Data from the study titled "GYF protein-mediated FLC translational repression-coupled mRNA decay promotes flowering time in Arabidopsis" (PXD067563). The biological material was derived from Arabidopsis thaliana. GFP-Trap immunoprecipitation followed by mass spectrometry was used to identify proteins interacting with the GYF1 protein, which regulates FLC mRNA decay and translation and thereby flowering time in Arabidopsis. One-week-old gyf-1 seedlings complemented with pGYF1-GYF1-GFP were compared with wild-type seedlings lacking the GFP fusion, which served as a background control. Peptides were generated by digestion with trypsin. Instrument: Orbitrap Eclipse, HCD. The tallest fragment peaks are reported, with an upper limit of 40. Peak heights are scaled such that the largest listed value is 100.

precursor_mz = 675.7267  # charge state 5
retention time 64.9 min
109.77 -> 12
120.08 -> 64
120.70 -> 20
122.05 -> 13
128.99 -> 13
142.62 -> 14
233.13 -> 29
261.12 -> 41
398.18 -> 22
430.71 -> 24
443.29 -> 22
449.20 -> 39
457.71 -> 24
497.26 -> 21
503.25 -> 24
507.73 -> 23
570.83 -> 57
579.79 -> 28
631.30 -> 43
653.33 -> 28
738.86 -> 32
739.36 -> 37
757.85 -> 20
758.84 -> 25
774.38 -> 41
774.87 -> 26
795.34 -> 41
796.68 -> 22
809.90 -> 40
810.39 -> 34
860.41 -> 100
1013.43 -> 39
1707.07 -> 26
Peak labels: 120.08 [immonium F]; 233.13 [internal PY-CO]; 261.12 [internal PY]; 398.18 [b8++]; 430.71 [y7++]; 497.26 [y4]; 503.25 [internal PYIE]; 579.79 [y10++]; 653.33 [y11++]; 738.86 [y13++]; 739.36 [y13++ isotope]; 774.38 [y14++]; 795.34 [b8]; 809.90 [y15++]; 860.41 [y7]; 1013.43 [b10]
First choice: SSGHPSQNFAPYIEQLAAGNFGQLPHEGHQR (90%)
Calculated mass: 3373.5977 Da | Share of listed intensity explained: 59% | Bond coverage: 9 of 30 | Neutral mass: 3373.597 Da